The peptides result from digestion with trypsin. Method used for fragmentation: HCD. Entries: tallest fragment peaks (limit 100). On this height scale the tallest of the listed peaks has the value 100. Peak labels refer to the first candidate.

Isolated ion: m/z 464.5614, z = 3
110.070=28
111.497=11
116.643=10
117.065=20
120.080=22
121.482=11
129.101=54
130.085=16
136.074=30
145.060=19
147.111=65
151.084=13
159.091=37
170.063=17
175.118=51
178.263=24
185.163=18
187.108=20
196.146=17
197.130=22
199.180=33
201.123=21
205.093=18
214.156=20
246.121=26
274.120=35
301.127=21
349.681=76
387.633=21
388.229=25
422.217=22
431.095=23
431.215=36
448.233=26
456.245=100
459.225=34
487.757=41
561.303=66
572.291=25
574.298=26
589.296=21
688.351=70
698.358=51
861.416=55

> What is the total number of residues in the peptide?
Residue count: 12.

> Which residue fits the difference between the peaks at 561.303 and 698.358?
The distance between the peaks is 137.055, which fits the residue mass of histidine (H), 137.059.

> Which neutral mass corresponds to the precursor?
The calculation (m/z − 1.00728) × 3 returns 1390.662 Da.

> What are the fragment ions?
- 175.118: y1+
- 561.303: y5+
- 698.358: y6+
- 349.681: y6++
- 861.416: y7+
- 431.215: y7++
- 487.757: y8++
- 145.060: b2+
- 572.291: y9-NH3++
- 117.065: a2+
- 110.070: Imm-H
- 136.074: Imm-Y
- 159.091: Imm-W

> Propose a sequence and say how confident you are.
GSSWLYHSDAIR, probability 99%

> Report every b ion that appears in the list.
b2.

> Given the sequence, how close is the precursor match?
We calculate m/z 464.5616, so the error is -0.4 ppm.

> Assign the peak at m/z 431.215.
The signal at m/z 431.215 is annotated y7++: the last 7 residues (YHSDAIR), charge 2+.